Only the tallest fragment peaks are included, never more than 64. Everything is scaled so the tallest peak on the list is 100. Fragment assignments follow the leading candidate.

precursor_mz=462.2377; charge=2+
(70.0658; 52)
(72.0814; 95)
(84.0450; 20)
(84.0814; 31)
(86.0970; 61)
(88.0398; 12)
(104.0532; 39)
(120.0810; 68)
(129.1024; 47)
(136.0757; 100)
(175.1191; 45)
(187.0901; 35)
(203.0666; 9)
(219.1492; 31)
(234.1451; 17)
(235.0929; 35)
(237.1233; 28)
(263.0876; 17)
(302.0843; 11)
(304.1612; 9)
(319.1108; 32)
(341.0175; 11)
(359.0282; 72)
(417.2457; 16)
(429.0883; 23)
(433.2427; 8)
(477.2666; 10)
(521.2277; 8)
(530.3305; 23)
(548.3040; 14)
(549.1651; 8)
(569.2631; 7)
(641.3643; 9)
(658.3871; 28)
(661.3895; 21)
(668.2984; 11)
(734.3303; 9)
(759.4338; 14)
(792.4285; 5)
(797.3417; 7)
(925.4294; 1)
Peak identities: 234.15 (y2) | 477.27 (y5) | 548.30 (y6) | 661.39 (y7) | 792.43 (y8) | 263.09 (b2) | 129.10 (y1-H2O) | 235.09 (a2) | 84.08 (K-NH3 immonium) | 86.10 (L/I immonium) | 104.05 (M immonium)
First choice: MMLAAATSK
Conf.: firm
Other contenders: nothing close
PTMs: none
Calculated monoisotopic mass: 922.4616 Da
Cleavages seen: 5 of 8
Source protein: Solute carrier family 25 member 36 (Slc25a36, Q922G0)
Neutral mass: 922.461 Da

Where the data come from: This sample is of Mus musculus origin. Nuclear extracts from 50 million cells, sonication and Benzonase digestion, overnight GFP-trap magnetic agarose immunoprecipitation, five washes. The protease here was trypsin. Instrument: Q Exactive HF-X; fragmentation: HCD.